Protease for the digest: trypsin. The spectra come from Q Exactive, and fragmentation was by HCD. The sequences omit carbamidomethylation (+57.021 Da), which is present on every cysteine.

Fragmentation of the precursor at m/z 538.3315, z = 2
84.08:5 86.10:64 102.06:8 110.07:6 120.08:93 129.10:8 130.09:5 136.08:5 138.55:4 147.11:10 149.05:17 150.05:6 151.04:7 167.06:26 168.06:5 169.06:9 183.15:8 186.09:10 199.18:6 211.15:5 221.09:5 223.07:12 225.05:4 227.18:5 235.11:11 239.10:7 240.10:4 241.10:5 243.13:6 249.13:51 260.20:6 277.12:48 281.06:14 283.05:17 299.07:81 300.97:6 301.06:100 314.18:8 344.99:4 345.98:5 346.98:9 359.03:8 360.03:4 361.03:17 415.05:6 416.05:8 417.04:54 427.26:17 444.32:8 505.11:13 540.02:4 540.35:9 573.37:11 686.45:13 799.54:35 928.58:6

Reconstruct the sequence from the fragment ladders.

The uncharged mass of the precursor at m/z 538.3315 (2+) is 1074.648 Da.

y ladder, starting at 19.018 for water plus a proton, read from the C-terminus:
y1 147.11: +128.09 = K
y2 260.20: +113.09 = L/I
y4 444.32: +184.12 = a gap that fits A + L/I (order open)
y5 573.37: +129.05 = E
y6 686.45: +113.08 = L/I
y7 799.54: +113.09 = L/I
y8 928.58: +129.04 = E
Taking the last y ion from MH+ leaves 147.08 = F

What the steps support is FELLE<184.12>LK; they leave the rest open. Leu and Ile weigh the same, so both are written L.

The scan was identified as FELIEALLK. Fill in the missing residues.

- AL: calculated 184.121, observed 184.12
Whole peptide: calculated 1074.632 Da, measured 1074.648.

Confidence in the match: almost certain, 99%
What each peak is: 147.11 [y1], 260.20 [y2], 444.32 [y4], 573.37 [y5], 686.45 [y6], 799.54 [y7], 928.58 [y8], 277.12 [b2], 129.10 [y1-H2O], 130.09 [y1-NH3], 249.13 [a2], 314.18 [int(IEA)], 427.26 [int(LIEA)], 84.08 [imm(K-NH3)], 86.10 [imm(L/I)], 102.06 [imm(E)], 120.08 [imm(F)]